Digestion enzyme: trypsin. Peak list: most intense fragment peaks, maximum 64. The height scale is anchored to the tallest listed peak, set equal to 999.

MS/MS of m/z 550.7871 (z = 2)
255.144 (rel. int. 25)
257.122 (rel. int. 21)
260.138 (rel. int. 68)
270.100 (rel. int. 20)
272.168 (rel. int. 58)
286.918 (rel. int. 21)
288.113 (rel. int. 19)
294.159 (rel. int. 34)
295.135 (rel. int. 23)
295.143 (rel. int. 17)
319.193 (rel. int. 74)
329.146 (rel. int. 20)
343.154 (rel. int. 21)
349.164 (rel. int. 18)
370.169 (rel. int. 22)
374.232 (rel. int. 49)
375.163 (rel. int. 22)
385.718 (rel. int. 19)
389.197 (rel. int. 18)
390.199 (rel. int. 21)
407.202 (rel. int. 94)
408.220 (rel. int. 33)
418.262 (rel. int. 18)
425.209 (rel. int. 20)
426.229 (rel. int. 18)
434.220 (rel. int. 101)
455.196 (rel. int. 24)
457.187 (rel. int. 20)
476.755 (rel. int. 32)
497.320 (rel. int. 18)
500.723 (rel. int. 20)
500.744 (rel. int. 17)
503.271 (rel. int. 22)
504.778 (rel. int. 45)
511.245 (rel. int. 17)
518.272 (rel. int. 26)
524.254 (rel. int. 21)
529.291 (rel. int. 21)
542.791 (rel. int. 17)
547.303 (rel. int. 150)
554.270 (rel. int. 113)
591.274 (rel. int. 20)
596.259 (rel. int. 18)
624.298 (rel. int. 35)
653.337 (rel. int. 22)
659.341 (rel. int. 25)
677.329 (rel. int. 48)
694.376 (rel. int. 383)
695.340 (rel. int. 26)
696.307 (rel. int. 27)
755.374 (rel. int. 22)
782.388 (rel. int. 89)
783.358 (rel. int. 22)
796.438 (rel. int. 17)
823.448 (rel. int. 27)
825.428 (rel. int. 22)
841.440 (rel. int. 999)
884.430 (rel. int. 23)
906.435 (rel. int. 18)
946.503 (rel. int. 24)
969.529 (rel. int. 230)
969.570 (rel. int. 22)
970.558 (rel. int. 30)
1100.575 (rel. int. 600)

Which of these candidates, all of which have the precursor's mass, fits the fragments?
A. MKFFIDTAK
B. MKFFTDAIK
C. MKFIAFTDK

The peptide is MKFFIDTAK (A). A count of matched b and y ions gives 9 for A, 6 for B and 4 for C.

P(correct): 99%
Fragment ions: 260.138 b2; 288.113 int DTA; 295.143 int FF; 319.193 y3; 389.197 b3-H2O; 407.202 b3; 408.220 int FFI; 434.220 y4; 476.755 y8-NH3 2+; 529.291 y5-H2O; 547.303 y5; 554.270 b4; 694.376 y6; 782.388 b6; 823.448 y7-H2O; 841.440 y7; 969.529 y8; 1100.575 precursor